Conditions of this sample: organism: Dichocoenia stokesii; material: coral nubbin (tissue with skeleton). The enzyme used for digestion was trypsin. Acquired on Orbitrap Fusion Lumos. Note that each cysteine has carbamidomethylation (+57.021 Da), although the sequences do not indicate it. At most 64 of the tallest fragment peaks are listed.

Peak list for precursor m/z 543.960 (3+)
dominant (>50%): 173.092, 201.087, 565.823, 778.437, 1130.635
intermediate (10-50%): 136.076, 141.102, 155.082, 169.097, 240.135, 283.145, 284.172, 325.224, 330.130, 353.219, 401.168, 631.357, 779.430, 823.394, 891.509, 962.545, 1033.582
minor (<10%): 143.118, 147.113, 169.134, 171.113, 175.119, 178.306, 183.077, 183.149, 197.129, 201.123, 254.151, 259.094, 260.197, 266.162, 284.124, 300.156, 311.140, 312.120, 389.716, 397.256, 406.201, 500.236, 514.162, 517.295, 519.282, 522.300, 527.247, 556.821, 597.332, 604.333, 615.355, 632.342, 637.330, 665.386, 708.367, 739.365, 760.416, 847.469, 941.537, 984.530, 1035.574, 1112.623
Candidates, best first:
1. AEEAVPAAIFSFLHK | 99%
Share of listed intensity explained: 67%; Cleavages seen: 12 of 14; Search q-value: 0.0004; Order taken from the database: A1-E2, S11-F12
Identified fragments: 201.087 is b2+, 173.092 is a2+, 565.823 is y10++, 1130.635 is y10+, 962.545 is y8+, 240.135 is int. PAA, 631.357 is y5+, 891.509 is y7+, 169.097 is int. PA, 1033.582 is y9+, 284.172 is y2+, 330.130 is b3+, 353.219 is int. PAAI, 141.102 is int. PA-CO, 401.168 is b4+, 147.113 is y1+, 266.162 is y2-H2O+, 183.077 is b2-H2O+, 312.120 is b3-H2O+, 143.118 is int. AV-CO, 500.236 is b5+, 397.256 is y3+, 197.129 is int. VP, 300.156 is int. EAV, 739.365 is b8+, 760.416 is y6-H2O+, 556.821 is y10-H2O++, 259.094 is int. EE, 615.355 is y11++, 517.295 is y9++, 169.134 is int. VP-CO, 1112.623 is y10-H2O+, 389.716 is y6++, 171.113 is int. AV